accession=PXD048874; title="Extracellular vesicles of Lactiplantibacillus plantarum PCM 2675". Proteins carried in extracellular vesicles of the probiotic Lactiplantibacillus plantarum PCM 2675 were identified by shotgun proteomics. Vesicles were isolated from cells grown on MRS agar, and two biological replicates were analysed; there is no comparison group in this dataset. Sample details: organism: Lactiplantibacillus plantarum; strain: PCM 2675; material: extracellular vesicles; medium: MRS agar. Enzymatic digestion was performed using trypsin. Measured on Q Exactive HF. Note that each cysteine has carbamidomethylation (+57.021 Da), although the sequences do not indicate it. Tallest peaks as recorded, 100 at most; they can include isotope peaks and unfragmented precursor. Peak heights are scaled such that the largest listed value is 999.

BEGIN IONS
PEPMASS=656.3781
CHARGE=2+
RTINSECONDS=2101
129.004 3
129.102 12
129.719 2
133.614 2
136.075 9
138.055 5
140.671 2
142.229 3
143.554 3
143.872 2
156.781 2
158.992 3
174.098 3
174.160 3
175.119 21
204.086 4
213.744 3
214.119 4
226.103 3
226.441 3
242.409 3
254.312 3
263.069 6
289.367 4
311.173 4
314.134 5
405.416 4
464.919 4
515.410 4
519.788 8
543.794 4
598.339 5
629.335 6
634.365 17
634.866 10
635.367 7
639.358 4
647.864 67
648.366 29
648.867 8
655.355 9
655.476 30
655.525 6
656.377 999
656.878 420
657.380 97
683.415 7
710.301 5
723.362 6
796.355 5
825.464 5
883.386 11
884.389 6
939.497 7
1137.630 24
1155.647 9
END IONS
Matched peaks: 175.119 y1, 214.119 int(VN), 311.173 int(PVN), 519.788 b10++, 629.335 b6, 647.864 precursor-NH3++, 648.366 precursor-NH3++ M+1, 648.867 precursor-NH3++ M+2, 656.377 precursor++, 656.878 precursor++ M+1, 657.380 precursor++ M+2, 683.415 y6, 825.464 b8, 939.497 b9, 1137.630 b11, 1155.647 y11
Putative peptide: RLGSNTPVNVVR (confidence 0.98)
Formula: C55H98N20O17
Monoisotopic mass: 1310.7419 Da
Error: -0.2 ppm
Bond coverage: 6 of 11
Precursor neutral mass: 1310.742 Da
Stretches of unproven order: L2-T6, P7-V8